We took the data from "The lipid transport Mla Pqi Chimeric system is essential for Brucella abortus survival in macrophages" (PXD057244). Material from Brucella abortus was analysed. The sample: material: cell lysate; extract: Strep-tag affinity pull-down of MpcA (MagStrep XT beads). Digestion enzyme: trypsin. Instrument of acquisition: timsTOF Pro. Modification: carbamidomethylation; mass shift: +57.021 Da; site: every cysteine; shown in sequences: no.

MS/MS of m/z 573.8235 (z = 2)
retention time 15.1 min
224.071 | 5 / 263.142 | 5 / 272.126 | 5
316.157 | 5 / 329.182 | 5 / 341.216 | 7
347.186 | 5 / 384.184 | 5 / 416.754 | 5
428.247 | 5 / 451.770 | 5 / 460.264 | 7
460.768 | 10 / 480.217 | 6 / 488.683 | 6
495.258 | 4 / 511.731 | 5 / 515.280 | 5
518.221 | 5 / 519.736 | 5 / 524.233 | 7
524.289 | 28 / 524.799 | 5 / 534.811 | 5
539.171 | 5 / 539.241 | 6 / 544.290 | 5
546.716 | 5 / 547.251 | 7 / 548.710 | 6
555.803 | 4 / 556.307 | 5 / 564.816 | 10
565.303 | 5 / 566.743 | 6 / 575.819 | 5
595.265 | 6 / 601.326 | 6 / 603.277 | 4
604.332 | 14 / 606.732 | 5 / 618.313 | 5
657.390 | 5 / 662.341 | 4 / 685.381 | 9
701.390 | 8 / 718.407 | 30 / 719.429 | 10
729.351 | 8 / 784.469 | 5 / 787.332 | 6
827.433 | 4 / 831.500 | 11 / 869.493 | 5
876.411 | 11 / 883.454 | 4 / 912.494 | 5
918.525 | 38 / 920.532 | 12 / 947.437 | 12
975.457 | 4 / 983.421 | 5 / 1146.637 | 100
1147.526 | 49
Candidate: VESILNKTDK [0.99]
Modifications: none | Monoisotopic mass: 1145.6292 Da | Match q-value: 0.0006 | Order taken from the database: L5-K7, T8-K10
Matched peaks:
y9-H2O^2: 515.280
y9^2: 524.289
parent-H2O^2: 564.816
parent-NH3^2: 565.303
y6-NH3: 701.390
y6: 718.407
b7: 784.469
y7: 831.500
y8: 918.525
parent: 1146.637